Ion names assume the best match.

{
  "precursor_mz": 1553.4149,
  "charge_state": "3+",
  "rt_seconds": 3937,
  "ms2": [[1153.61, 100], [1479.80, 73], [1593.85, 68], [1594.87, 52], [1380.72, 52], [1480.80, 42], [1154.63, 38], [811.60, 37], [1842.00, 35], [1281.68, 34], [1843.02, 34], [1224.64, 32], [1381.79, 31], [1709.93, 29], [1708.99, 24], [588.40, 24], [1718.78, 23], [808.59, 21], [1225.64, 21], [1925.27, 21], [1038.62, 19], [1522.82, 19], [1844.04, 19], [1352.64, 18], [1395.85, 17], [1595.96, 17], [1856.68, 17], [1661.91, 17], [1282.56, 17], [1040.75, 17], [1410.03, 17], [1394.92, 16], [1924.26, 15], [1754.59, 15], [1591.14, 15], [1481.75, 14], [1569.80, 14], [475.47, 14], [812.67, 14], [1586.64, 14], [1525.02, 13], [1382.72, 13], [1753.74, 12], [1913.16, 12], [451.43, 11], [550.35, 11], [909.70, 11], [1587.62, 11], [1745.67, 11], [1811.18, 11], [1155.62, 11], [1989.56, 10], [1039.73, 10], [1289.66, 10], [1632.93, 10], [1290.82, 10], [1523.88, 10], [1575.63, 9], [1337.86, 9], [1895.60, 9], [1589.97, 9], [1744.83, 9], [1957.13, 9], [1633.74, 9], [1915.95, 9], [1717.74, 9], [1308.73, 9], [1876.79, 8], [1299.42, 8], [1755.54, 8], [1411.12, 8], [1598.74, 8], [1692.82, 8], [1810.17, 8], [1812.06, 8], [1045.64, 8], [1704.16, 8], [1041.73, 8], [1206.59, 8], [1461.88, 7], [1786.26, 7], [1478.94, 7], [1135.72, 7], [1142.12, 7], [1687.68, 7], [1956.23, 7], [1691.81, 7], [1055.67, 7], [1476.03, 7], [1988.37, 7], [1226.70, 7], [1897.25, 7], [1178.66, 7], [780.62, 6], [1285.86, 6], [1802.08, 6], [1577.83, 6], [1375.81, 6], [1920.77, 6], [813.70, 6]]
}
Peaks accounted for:
y1	451.43
y2	550.35
y4	811.60
y8	1224.64
y9	1337.86
y10	1394.92
y12	1522.82
y13	1593.85
y31++	1811.18
b3	588.40
b5	808.59
b7	1038.62
b9	1281.68
b10	1380.72
b11	1479.80
b14	1842.00
b28++	1632.93
b30++	1717.74
b34++	1924.26
y8-H2O	1206.59
y14-NH3	1691.81
y31-H2O++	1802.08
b11-H2O	1461.88
y7 or b8	1153.61
y30++ or b31++	1753.74
y4 13C	812.67
b7 13C	1039.73
y8 13C	1225.64
b9 13C	1282.56
b10 13C	1381.79
b11 13C	1480.80
y12 13C	1523.88
y13 13C	1594.87
y14-NH3 13C	1692.82
b14 13C	1843.02
First choice: [iTRAQ8plex]-GILGYTEDQVVSC[Carbamidomethyl]DFNSNSHSSTFDAGAGIALNDNFVK[iTRAQ8plex]
P(correct): 99%
Modified residues: an iTRAQ 8-plex tag on the N-terminus, carbamidomethylation on C13 and an iTRAQ 8-plex tag on K38
Calculated mass: 4657.2492 Da
Explained intensity: 54%
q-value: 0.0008
Observed mass: 4657.223 Da
Stretches of unproven order: G1-L3, G4-Y5, T6-E7, D8-Q9, S12-D14, F15-D25, G27-A28, A31-D34, N35-F36

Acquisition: The sample is from Rattus rattus. Experimental condition: material: INS-1E insulinoma cells; strain: INS-1E. Enzyme used for proteolysis: trypsin. Instrument = LTQ Orbitrap Velos; fragmentation = CID. The fragment scans are low resolution (about ±0.5 m/z).